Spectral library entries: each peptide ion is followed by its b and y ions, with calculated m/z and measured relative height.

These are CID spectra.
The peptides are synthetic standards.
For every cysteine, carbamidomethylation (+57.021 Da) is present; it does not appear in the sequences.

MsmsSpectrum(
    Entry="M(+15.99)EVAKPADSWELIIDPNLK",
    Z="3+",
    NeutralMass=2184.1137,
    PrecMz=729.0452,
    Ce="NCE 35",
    mz=[260.197, 277.085, 374.240, 376.154, 406.747, 429.705, 447.191, 463.289, 471.293, 473.221, 527.811, 566.261, 575.286, 586.320, 620.850, 630.782, 664.366, 672.339, 687.324, 699.404, 743.376, 743.866, 757.398, 800.408, 805.925, 812.488, 857.921, 858.403, 905.491, 906.448, 925.572, 945.435, 955.025, 963.469, 1019.546, 1054.614, 1131.514, 1260.557, 1373.641],
    int=[2, 2, 2, 5, 2, 4, 7, 3, 32, 3, 4, 9, 16, 53, 6, 38, 11, 11, 100, 99, 1, 59, 6, 54, 7, 48, 27, 38, 13, 8, 24, 5, 12, 16, 20, 7, 5, 5, 2],
    ann=["y2", "b2", "y3", "b3", "y7++", "b8++", "b4", "y8++", "y4", "b9++", "y9++", "b10++", "b5", "y5", "y10++", "b11++", "y11++", "b6", "b12++", "y6", "b7", "b13++", "y13++", "b14++", "y14++", "y7", "b15++", "b8", "y16++", "b16++", "y8", "b9", "y17++", "b17++", "y18++", "y9", "b10", "b11", "b12"]
)

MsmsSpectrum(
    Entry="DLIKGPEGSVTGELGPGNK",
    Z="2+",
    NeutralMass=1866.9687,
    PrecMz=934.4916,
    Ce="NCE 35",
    mz=[342.202, 415.230, 470.297, 472.251, 527.319, 585.336, 699.847, 714.378, 753.414, 763.894, 771.400, 810.436, 820.436, 861.439, 872.447, 876.978, 897.468, 971.516, 996.536, 1058.548, 1097.584, 1115.569, 1154.605, 1244.612, 1283.648, 1341.664, 1396.732, 1398.686, 1453.753, 1526.781, 1721.870],
    int=[5, 8, 2, 13, 7, 14, 7, 3, 9, 75, 14, 2, 25, 2, 16, 35, 3, 7, 4, 6, 6, 25, 2, 2, 9, 37, 13, 100, 7, 8, 1],
    ann=["b3", "y4", "b4", "y5", "b5", "y6", "y15++", "y7", "b7", "y16++", "y8", "b8", "y17++", "b18++", "y9", "y18++", "b9", "y10", "b10", "y11", "b11", "y12", "b12", "y13", "b13", "y14", "b14", "y15", "b15", "y16", "b18"]
)

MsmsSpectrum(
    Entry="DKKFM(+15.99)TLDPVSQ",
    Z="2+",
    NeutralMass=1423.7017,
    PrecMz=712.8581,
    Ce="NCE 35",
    mz=[234.108, 244.129, 372.224, 430.230, 519.293, 545.257, 546.773, 596.308, 639.824, 655.345, 658.341, 666.328, 759.388, 767.376, 880.460, 906.424, 995.487, 1053.492, 1181.587, 1191.608, 1278.640],
    int=[14, 1, 1, 62, 2, 9, 2, 12, 17, 17, 1, 5, 3, 2, 19, 2, 100, 3, 4, 22, 6],
    ann=["y2", "b2", "b3", "y4", "b4", "y5", "b9++", "b10++", "b11++", "y11++", "y6", "b5", "y7", "b6", "b7", "y8", "b8", "y9", "y10", "b10", "b11"]
)

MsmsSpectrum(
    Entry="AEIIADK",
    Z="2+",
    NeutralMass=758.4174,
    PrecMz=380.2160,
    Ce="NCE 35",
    mz=[201.087, 262.140, 280.176, 314.171, 333.177, 427.255, 446.261, 498.292, 559.345, 688.388],
    int=[44, 2, 3, 14, 12, 4, 32, 1, 100, 3],
    ann=["b2", "y2", "y5++", "b3", "y3", "b4", "y4", "b5", "y5", "y6"]
)

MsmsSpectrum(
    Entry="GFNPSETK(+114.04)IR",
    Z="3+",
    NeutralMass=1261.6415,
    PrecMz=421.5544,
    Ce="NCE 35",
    mz=[175.119, 205.097, 265.674, 288.203, 316.198, 319.140, 380.719, 472.762, 488.230, 503.225, 529.783, 530.341, 544.772, 603.317, 631.389, 632.267],
    int=[3, 16, 2, 4, 4, 4, 3, 60, 2, 11, 100, 53, 2, 11, 4, 3],
    ann=["y1", "b2", "y3++", "y2", "y4++", "b3", "y5++", "y7++", "b8++", "b5", "y8++", "y3", "b9++", "y9++", "y4", "b6"]
)

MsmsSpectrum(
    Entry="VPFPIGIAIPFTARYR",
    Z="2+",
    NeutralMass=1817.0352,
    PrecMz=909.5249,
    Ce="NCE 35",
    mz=[338.182, 344.197, 441.250, 494.283, 512.290, 547.809, 554.334, 565.320, 604.351, 611.355, 632.862, 666.368, 689.404, 724.439, 737.930, 740.937, 795.476, 811.464, 813.437, 822.469, 859.991, 910.489, 1005.613, 1023.573, 1094.611, 1152.682, 1207.695, 1264.716, 1377.800, 1474.853, 1480.867, 1621.921, 1643.931],
    int=[3, 5, 6, 2, 6, 1, 4, 11, 3, 4, 6, 5, 1, 9, 100, 2, 13, 47, 7, 4, 54, 3, 3, 13, 21, 2, 6, 14, 3, 15, 5, 6, 12],
    ann=["y2", "b3", "b4", "y3", "y8++", "y9++", "b5", "y4", "y10++", "b6", "y11++", "y5", "y12++", "b7", "y13++", "b14++", "b8", "y14++", "y6", "b15++", "y15++", "y7", "b10", "y8", "y9", "b11", "y10", "y11", "y12", "y13", "b14", "y14", "b15"]
)

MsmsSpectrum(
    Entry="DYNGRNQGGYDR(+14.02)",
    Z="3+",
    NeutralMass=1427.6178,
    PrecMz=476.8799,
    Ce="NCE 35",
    mz=[189.135, 279.098, 304.162, 355.167, 360.657, 393.140, 412.188, 424.686, 450.162, 453.197, 467.225, 490.239, 518.750, 524.246, 575.771, 581.268, 606.263, 620.753],
    int=[2, 14, 2, 1, 1, 3, 2, 10, 2, 6, 11, 2, 29, 8, 100, 16, 2, 1],
    ann=["y1", "b2", "y2", "y6++", "b6++", "b3", "y7++", "b7++", "b4", "b8++", "y3", "y8++", "y9++", "y4", "y10++", "y5", "b5", "b11++"]
)